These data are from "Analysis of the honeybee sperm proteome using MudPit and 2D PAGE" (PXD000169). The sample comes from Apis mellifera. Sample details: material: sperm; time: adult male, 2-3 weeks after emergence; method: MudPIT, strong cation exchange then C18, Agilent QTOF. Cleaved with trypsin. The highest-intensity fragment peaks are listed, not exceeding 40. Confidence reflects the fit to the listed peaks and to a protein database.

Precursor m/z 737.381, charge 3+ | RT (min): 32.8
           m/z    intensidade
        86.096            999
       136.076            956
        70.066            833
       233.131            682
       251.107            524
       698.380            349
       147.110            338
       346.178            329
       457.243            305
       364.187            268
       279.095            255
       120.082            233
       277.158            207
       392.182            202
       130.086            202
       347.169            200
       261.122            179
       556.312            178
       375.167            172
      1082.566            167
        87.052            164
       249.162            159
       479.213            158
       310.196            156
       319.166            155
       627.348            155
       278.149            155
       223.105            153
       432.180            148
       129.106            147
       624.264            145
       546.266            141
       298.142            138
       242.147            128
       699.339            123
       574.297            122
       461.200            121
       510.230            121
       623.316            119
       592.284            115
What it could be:
1. YDLSYLIPYNGNVAAVFYK | fairly confident, 90%
PTMs: none
Calculated mass: 2209.1096 Da
Bond coverage: 10 of 18
Protein match: Multiple inositol polyphosphate phosphatase 1 (100578307, A0A7M7G9X0)
Organism: Apis mellifera
Observed mass: 2209.121 Da
Peak assignments: 70.07 is imm P, 86.10 is imm L/I, 87.05 is imm N, 120.08 is imm F, 130.09 is y1-NH3, 136.08 is imm Y, 147.11 is y1, 233.13 is internal-PY-CO, 242.15 is internal-VAA, 249.16 is internal-YL-CO, 251.11 is a2, 261.12 is internal-PY, 277.16 is internal-YL, 279.10 is b2, 364.19 is a3, 375.17 is internal-PYN, 392.18 is b3, 432.18 is internal-PYNG, 457.24 is y3, 461.20 is b4-H2O, 479.21 is b4, 556.31 is y4, 623.32 is y11(2+), 624.26 is b5-H2O, 627.35 is y5, 698.38 is y6, 1082.57 is y10